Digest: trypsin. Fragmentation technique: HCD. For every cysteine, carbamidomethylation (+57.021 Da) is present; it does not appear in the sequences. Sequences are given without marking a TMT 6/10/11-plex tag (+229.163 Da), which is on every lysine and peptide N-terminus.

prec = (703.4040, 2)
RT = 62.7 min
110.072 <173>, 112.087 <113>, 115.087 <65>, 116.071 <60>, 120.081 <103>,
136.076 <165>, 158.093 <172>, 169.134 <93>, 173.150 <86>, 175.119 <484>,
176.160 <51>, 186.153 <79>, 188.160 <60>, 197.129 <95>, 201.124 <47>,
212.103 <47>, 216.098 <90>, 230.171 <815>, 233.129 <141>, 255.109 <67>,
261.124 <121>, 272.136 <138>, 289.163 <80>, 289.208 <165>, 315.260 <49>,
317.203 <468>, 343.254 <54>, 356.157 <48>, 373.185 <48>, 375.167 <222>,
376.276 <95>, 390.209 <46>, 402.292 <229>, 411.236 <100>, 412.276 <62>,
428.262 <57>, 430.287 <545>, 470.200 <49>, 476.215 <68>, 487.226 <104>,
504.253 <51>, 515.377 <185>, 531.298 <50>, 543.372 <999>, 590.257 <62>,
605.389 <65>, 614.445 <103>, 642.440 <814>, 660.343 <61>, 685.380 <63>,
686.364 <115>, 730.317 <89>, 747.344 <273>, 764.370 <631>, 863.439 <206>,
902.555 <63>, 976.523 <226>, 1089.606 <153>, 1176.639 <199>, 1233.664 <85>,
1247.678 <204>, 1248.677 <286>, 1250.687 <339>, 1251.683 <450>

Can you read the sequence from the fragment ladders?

The 2+ precursor ion, m/z 703.4040, has neutral mass 1404.793 Da.

With water plus a proton (19.018) as the starting point, the y ladder from the C-terminus reads:
y1 175.119: +156.101 = R
y2 289.163: +114.044 = N
y3 390.209: +101.046 = T
y4 504.253: +114.044 = N
y6 764.370: +260.117 = a gap that fits L/I + M(+15.99), or P + Y (order open)
y7 863.439: +99.069 = V
y8 976.523: +113.084 = L/I
y9 1089.606: +113.083 = L/I
Mass difference, last y ion to MH+: 316.19 = S with the terminal +229.16

b series | from N-terminus | start H+ (1.007):
b1 317.203: +316.196 = S with the terminal +229.16
b2 430.287: +113.084 = L/I
b3 543.372: +113.085 = L/I
b4 642.440: +99.068 = V
b6 902.555: +260.115 = a gap that fits L/I + M(+15.99), or P + Y (order open)

These steps get as far as SLLV<gap 260.115>NTNR, leaving the gaps open. Read L as L or I.

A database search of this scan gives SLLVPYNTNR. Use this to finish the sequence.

260.115: PY, 260.116 by calculation
Calculated mass 1404.793 Da; observed 1404.793 Da.

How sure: 99%
Peaks accounted for:
175.119 y1
289.163 y2
390.209 y3
504.253 y4
764.370 y6
863.439 y7
976.523 y8
1089.606 y9
317.203 b1
430.287 b2
543.372 b3
642.440 b4
902.555 b6
158.093 y1-NH3
272.136 y2-NH3
373.185 y3-NH3
487.226 y4-NH3
747.344 y6-NH3
412.276 b2-H2O
289.208 a1
402.292 a2
515.377 a3
614.445 a4
169.134 int VP-CO
197.129 int VP
216.098 int NT
233.129 int PY-CO
261.124 int PY
375.167 int PYN
476.215 int PYNT
590.257 int PYNTN
112.087 Imm-R-NH3
136.076 Imm-Y
230.171 intact tag